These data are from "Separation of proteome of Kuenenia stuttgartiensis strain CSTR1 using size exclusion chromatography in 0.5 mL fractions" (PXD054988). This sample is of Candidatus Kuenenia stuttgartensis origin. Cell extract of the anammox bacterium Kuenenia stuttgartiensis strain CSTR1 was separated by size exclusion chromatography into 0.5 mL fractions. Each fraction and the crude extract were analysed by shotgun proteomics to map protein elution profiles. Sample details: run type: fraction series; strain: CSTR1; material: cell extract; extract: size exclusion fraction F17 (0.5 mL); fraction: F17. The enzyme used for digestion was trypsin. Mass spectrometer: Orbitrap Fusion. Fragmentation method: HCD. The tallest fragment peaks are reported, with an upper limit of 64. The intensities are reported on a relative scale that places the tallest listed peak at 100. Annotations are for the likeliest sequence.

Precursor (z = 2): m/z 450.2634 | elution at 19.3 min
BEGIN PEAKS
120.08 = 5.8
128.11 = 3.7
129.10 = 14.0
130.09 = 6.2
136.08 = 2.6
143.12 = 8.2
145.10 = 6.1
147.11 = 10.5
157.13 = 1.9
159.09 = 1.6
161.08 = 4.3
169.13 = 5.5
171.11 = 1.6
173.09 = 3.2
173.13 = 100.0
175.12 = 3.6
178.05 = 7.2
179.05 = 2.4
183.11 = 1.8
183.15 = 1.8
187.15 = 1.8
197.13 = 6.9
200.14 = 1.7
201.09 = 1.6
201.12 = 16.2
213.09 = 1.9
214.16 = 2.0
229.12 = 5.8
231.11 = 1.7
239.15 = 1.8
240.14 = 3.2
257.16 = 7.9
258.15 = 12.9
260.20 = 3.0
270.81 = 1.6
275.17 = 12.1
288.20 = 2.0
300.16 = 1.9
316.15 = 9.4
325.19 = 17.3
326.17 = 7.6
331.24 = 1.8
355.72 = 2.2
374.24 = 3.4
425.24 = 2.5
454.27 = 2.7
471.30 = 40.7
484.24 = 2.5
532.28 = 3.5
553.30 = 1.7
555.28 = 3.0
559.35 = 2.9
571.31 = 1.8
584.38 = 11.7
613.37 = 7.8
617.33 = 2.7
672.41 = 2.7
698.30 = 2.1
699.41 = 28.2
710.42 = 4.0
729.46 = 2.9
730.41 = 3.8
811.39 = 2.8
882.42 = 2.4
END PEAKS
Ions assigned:
147.11 → y1
275.17 → y2
374.24 → y3
471.30 → y4
584.38 → y5
699.41 → y6
201.12 → b2
316.15 → b3
129.10 → y1-18
130.09 → y1-17
257.16 → y2-18
258.15 → y2-17
454.27 → y4-17
183.11 → b2-18
173.13 → a2
169.13 → internal-PV-28
197.13 → internal-PV
229.12 → internal-ID
325.19 → internal-PVQ
326.17 → internal-DLP
425.24 → internal-DLPV
Top hit: SIDLPVQK [99%]
Theoretical neutral mass: 898.5124 Da
Precursor mass error: -0.2 ppm
Protein's organism: Kuenenia stuttgartiensis
Order not fixed by the main ion series: S1-I2